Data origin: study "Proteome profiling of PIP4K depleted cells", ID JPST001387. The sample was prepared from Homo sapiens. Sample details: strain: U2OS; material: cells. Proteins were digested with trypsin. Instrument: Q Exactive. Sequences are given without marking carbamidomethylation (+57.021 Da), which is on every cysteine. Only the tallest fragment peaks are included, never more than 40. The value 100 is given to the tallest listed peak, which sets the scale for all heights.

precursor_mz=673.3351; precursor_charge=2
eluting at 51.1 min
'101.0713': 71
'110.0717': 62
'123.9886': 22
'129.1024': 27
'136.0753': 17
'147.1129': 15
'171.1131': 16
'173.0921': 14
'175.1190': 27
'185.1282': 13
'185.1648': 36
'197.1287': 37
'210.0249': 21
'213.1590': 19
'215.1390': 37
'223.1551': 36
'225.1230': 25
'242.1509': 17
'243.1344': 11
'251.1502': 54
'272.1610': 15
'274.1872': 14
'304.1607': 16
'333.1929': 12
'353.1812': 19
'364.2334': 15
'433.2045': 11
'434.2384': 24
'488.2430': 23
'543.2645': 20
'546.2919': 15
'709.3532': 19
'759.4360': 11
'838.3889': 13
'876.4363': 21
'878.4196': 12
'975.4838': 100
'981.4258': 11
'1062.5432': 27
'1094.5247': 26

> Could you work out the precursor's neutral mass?
Take the m/z, subtract 1.00728, multiply what remains by 2, and you get 1344.656 Da.

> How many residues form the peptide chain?
It has 11 residues.

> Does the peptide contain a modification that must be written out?
No, none.

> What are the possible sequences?
ELQPSEEVTWK (prob. 0.99)

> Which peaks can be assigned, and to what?
mz,ion
975.48,y8
101.07,imm Q
215.14,a2
129.10,y1-18
225.12,b2-18
434.24,y3
488.24,y8^2
543.26,y9-18^2
353.18,b3-18
147.11,y1
878.42,y7
333.19,y2
243.13,b2

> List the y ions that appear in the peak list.
y1, y2, y3, y7 and y8.

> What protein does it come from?
NADH dehydrogenase [ubiquinone] 1 beta subcomplex subunit 1 (NDUFB1, O75438), residues 48 to 58.

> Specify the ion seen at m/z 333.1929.
That peak, m/z 333.1929, is y2: the last 2 residues (WK), charge 1+.

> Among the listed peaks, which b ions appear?
b2.